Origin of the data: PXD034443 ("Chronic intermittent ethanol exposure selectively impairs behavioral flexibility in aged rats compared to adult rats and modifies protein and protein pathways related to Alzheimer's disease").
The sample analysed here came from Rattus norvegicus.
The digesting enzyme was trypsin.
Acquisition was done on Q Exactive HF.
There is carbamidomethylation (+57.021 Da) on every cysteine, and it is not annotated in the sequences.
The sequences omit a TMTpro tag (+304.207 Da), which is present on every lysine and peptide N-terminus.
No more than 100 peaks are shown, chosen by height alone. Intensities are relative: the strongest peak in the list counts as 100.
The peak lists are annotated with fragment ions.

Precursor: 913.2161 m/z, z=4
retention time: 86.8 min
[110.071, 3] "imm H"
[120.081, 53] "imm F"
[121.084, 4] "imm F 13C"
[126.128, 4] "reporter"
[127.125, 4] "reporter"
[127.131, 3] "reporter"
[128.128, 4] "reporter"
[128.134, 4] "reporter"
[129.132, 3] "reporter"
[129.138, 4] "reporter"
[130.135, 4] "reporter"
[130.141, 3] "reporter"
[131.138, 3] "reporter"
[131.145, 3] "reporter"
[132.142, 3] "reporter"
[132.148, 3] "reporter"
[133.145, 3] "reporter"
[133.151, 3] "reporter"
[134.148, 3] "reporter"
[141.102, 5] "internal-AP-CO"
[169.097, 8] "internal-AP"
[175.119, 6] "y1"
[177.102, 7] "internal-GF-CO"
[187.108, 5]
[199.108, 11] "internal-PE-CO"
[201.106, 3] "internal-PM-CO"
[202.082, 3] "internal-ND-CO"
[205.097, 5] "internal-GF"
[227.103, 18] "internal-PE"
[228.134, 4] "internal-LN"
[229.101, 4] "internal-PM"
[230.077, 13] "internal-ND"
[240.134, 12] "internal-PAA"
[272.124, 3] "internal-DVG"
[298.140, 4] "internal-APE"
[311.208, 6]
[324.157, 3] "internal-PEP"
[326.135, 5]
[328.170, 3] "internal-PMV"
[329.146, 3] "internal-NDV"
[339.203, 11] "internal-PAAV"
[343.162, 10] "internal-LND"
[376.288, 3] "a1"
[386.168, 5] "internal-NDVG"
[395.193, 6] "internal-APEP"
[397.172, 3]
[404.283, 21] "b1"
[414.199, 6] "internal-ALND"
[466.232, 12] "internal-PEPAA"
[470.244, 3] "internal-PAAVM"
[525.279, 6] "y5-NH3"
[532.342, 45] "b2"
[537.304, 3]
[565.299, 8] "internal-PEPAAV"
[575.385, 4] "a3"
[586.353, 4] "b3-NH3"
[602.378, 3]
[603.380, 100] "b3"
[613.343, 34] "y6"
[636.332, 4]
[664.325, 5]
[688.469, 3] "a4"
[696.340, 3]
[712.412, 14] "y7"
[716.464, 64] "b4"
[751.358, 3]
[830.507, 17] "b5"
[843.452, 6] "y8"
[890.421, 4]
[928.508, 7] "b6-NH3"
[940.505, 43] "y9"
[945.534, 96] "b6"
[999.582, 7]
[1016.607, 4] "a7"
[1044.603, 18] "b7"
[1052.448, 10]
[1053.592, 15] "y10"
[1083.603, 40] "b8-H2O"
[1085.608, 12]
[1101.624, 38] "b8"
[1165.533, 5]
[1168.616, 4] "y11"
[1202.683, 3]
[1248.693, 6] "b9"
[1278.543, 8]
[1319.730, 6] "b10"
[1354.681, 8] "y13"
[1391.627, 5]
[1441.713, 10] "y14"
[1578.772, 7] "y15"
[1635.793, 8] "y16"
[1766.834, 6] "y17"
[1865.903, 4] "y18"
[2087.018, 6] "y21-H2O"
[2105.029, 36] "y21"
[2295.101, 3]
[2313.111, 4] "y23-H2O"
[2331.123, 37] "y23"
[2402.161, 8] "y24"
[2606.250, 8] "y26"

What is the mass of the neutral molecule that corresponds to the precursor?
By the relation M = (m/z − 1.00728) × 4, M is 3648.835 Da.

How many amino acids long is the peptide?
Length: 33 residues.

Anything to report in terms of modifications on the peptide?
No, none to report.

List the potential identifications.
VQALNDVGFAPEPAAVMGHSGEDLPMVAPGNVR (prob. 99%)

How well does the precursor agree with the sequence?
The computed m/z is 913.2161; the error is therefore 0.0 ppm.

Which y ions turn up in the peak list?
y1, y6, y7, y8, y9, y10, y11, y13, y14, y15, y16, y17, y18, y21, y23, y24 and y26.

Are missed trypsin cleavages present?
Zero missed sites.